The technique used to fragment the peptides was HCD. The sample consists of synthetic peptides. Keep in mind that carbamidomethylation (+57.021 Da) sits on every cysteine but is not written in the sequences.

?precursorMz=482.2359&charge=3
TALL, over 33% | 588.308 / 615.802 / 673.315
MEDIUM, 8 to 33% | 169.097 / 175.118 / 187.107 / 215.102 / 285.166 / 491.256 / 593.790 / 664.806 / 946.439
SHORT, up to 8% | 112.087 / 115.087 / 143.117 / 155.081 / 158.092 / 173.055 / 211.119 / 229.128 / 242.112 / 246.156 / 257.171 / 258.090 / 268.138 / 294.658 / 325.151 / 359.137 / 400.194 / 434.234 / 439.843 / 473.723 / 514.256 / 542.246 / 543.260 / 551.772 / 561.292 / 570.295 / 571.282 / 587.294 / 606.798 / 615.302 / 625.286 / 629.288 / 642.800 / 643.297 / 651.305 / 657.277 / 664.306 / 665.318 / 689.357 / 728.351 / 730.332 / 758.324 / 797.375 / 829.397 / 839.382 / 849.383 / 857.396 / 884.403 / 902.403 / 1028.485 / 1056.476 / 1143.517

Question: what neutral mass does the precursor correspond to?
Neutral mass = 3 × (m/z − 1.00728) = 1443.686 Da.

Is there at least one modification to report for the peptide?
None to report.

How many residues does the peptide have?
Residues: 14.

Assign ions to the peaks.
112.087 = imm R-NH3, 155.081 = int(PG), 158.092 = y1-NH3, 173.055 = int(DG), 175.118 = y1, 187.107 = a2, 215.102 = b2, 229.128 = y2-NH3, 242.112 = int(PGS), 246.156 = y2, 258.090 = int(PC), 285.166 = int(GAR), 294.658 = y6++, 325.151 = b4-H2O, 359.137 = int(PCT), 400.194 = int(DGAR), 434.234 = y4, 473.723 = y9++, 491.256 = y5, 543.260 = y10-NH3++, 551.772 = y10++, 570.295 = y6-H2O, 571.282 = y6-NH3, 587.294 = y11++, 588.308 = y6, 606.798 = y12-H2O++, 615.802 = y12++, 664.306 = y13-H2O++, 664.806 = y13-NH3++, 673.315 = y13++, 689.357 = y7, 829.397 = a8, 839.382 = b8-H2O, 849.383 = y8, 857.396 = b8, 946.439 = y9

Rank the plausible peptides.
#1 VDGARPCTPGSTAR, 99%

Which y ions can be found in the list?
y1, y2, y4, y5, y6, y7, y8, y9, y10, y11, y12 and y13.

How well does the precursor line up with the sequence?
m/z (calc) = 482.2369; error = -2.1 ppm.

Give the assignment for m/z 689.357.
What appears at m/z 689.357 is y7, namely the last 7 residues (TPGSTAR), charge 1+.